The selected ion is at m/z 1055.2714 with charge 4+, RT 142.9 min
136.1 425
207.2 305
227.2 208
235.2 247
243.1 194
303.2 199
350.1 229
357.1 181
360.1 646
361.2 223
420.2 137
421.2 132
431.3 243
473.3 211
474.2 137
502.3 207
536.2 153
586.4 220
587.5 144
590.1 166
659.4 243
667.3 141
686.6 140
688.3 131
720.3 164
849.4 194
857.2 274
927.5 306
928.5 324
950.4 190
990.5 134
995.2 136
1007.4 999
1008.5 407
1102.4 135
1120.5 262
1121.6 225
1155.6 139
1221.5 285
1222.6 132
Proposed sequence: YADADLNDVTLHSEVSLPFDLLVNQNLTLGTEW[+31.9898]AQQR
Probability correct: 0.40
Peak identities:
  136.1 imm. Y
  207.2 a2
  235.2 b2
  303.2 y2
  350.1 b3
  431.3 y3
  502.3 y4
  536.2 b5
  720.3 y5
  849.4 y6
  950.4 y7
  990.5 y8-NH3
  1007.4 y8
  1008.5 y8 isotope
  1102.4 b20²⁺ or y9-H2O
  1120.5 y9
  1121.6 y9 isotope
  1221.5 y10
  1222.6 y10 isotope

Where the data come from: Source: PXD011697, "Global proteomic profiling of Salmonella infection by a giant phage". Sample conditions: organism: Salmonella enterica serovar Typhimurium; material: cells; medium: M9CA medium with glucose. Digested with trypsin. MS used: Orbitrap Fusion Lumos. Fragment tolerance: 0.5 m/z.